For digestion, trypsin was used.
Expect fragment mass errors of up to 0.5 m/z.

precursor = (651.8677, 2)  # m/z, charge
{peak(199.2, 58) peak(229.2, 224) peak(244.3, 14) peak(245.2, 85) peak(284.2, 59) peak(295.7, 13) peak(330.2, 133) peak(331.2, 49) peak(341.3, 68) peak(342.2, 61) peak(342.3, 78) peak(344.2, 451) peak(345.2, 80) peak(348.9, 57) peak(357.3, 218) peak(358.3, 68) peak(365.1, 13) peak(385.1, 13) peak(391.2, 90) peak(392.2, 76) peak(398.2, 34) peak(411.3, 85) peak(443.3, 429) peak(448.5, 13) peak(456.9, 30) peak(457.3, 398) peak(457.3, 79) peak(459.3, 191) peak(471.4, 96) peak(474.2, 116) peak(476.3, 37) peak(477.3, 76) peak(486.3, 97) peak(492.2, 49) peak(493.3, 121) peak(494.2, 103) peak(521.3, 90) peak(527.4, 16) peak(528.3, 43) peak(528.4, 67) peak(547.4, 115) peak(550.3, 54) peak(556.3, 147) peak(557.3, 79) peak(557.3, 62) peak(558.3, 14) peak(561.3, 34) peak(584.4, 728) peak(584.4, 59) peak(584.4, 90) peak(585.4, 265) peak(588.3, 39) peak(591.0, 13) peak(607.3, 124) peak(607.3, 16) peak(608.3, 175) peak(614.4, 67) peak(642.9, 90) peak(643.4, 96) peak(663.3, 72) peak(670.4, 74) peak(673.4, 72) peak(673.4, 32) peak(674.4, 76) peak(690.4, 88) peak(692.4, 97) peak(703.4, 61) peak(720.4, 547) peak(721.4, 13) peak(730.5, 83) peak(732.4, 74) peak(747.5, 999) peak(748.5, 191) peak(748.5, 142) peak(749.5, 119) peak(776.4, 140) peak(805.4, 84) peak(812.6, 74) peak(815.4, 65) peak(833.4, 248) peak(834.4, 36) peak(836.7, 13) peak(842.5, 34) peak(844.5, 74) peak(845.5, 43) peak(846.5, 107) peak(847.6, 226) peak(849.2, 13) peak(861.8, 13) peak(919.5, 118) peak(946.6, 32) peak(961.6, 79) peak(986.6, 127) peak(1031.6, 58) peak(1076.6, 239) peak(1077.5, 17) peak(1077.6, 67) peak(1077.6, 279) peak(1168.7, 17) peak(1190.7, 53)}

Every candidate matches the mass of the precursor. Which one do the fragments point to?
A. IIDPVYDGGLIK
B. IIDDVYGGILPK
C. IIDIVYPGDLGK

B, IIDDVYGGILPK.

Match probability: 0.99
Fragment annotation: a2+ 199.2 | y2+ 244.3 | b3+ 342.3 | y3+ 357.3 | y3+ isotope 358.3 | b4+ 457.3 | y5+ 527.4 | a5+ 528.4 | b5+ 556.3 | y6+ 584.4 | prec-H2O++ 642.9 | y7-NH3+ 730.5 | y7+ 747.5 | y7+ isotope 748.5 | b7+ 776.4 | a8+ 805.4 | b8-H2O+ 815.4 | b8+ 833.4 | b8+ isotope 834.4 | y8+ 846.5 | b9+ 946.6 | y9+ 961.6 | a10+ 1031.6 | y10+ 1076.6 | y10+ isotope 1077.5